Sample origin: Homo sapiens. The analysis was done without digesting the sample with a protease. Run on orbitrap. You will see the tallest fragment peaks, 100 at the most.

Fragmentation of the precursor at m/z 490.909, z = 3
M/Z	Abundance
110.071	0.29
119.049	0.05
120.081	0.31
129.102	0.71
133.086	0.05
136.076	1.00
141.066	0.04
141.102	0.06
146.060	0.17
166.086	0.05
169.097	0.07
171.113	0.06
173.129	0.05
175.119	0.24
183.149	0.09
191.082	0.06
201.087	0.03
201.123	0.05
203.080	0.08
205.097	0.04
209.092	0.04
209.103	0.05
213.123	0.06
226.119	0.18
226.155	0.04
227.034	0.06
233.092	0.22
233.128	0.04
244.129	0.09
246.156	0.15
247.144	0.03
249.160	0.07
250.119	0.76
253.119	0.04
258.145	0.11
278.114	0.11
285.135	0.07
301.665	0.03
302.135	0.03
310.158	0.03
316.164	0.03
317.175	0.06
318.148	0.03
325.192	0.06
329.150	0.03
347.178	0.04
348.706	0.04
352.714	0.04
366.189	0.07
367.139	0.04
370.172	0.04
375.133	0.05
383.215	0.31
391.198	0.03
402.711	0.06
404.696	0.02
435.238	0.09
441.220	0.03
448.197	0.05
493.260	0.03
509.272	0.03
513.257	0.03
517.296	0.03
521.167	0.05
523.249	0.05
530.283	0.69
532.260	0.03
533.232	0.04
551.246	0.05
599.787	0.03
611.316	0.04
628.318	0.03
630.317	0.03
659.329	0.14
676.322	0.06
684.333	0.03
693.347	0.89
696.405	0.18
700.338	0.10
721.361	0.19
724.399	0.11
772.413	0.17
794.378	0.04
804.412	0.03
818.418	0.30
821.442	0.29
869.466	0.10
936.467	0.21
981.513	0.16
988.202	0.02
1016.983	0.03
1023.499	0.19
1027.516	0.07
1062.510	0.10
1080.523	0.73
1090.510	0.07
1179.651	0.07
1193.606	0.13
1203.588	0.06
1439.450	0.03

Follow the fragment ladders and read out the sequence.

Precursor neutral mass is 1469.705 Da (m/z 490.909, charge state 3+).

Starting from water plus a proton (19.018), the y series reads from the C-terminus:
y1 175.119: +156.101 = R
y2 246.156: +71.037 = A
y3 383.215: +137.059 = H
y4 530.283: +147.068 = F
y5 693.347: +163.064 = Y
y6 821.442: +128.095 = K
y7 936.467: +115.025 = D
y8 1023.499: +87.032 = S
y9 1080.523: +57.024 = G
y10 1193.606: +113.083 = L/I
Final y -> MH+: 277.11 = tentatively N + Y, order unknown

b-ion series, N-terminus onward, starting at 1.007 (a proton):
b2 278.114: +277.107 = tentatively N + Y, order unknown
b3 391.198: +113.084 = L/I

Result: [gap 277.107]LGSDKYFHAR, incomplete where a mass is shown. Any L could be I.

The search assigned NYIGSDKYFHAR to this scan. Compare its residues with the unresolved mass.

The gap of 277.107 is NY, calculated 277.106.
Its calculated mass is 1469.705 Da, and the precursor gives 1469.705.

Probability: 99%
Annotation: 175.119 y1, 246.156 y2, 383.215 y3, 530.283 y4, 693.347 y5, 347.178 y5^2, 821.442 y6, 936.467 y7, 1023.499 y8, 1080.523 y9, 1193.606 y10, 278.114 b2, 391.198 b3, 366.189 y3-NH3, 513.257 y4-NH3, 676.322 y5-NH3, 804.412 y6-NH3, 402.711 y6-NH3^2, 1062.510 y9-H2O, 250.119 a2, 171.113 internal IG, 209.103 internal HA, 244.129 internal DK, 258.145 internal IGS, 285.135 internal FH, 448.197 internal YFH, 110.071 immonium H, 120.081 immonium F, 136.076 immonium Y